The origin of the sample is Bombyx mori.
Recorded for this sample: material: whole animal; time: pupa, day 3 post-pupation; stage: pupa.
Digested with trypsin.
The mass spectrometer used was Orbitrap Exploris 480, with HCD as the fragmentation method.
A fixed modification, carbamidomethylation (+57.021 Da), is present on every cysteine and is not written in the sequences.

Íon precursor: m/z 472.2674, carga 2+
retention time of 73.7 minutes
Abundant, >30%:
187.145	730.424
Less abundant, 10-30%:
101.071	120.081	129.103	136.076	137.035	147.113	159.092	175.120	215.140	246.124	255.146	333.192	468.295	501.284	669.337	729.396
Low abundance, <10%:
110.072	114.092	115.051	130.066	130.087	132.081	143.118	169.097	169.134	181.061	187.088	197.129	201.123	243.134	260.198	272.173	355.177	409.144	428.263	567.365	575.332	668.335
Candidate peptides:
* TIEVPAWK, probability 0.99
Modified residues: none
Precursor error: +2.9 ppm
Share of listed intensity explained: 45%
From protein: Uncharacterized protein (A0A8R1WRJ5)
Fragment ions: 129.103 is y1-H2O, 130.087 is y1-NH3, 147.113 is y1, 159.092 is imm(W), 187.145 is a2, 197.129 is b2-H2O, 215.140 is b2, 333.192 is y2, 355.177 is int(PAW), 501.284 is y4, 729.396 is y6